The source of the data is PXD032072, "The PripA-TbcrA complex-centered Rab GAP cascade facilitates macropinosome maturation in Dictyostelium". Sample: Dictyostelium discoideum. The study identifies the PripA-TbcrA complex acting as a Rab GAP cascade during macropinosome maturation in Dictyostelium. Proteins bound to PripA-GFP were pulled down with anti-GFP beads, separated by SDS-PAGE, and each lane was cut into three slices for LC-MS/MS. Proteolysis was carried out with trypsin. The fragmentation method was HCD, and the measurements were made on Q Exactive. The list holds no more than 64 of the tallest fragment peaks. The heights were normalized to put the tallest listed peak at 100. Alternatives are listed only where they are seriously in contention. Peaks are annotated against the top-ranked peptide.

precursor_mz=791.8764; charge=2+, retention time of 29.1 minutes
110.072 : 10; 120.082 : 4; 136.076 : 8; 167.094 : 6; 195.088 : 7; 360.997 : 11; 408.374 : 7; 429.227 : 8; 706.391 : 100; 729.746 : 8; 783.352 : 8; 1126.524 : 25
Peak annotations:
imm. H: 110.072
imm. Y: 136.076
GH-CO internal: 167.094
GH internal: 195.088
y6: 706.391
precursor-NH3 2+: 783.352
y10: 1126.524
Possible peptides:
* YVGHSMSDPGITYR | tentative
Observed mass: 1581.738 Da